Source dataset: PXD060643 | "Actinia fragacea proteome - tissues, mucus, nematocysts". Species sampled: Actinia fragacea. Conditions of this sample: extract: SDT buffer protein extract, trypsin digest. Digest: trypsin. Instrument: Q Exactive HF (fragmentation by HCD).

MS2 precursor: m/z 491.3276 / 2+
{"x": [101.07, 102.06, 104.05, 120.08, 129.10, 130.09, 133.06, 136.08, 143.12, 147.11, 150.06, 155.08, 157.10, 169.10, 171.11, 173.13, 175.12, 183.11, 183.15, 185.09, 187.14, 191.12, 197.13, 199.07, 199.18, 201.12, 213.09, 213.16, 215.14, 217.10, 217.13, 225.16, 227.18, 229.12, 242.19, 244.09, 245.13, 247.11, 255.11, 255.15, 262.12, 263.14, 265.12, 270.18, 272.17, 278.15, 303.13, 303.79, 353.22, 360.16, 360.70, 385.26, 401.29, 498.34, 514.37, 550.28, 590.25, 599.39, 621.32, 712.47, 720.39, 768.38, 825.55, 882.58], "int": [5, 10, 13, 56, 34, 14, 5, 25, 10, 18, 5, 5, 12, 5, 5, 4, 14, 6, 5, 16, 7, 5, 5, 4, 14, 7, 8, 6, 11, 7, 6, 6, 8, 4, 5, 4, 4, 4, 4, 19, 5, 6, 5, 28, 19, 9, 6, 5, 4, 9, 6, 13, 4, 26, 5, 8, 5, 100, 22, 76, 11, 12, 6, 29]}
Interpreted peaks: 175.12 y1 +R; 272.17 y2 +P; 385.26 y3 +L; 498.34 y4 +L; 599.39 y5 +T; 712.47 y6 +I; 825.55 y7 +I; 882.58 y8 +G; 157.10 b2 +VG; 270.18 b3 +I; 255.15 y2-NH3; 129.10 a2; 242.19 a3; 143.12 internal-GI-CO; 171.11 internal-GI; 187.14 internal-IT-CO; 197.13 internal-IT-H2O; 199.18 internal-II-CO; 215.14 internal-IT; 227.18 internal-II
Proposed peptide: VGIITLLPR
Match confidence: 99%
Lower-ranked matches: none close
Elemental formula: C46H84N12O11; Error: +2.4 ppm; Share of listed intensity explained: 53%; Termini: one end was not made by the enzyme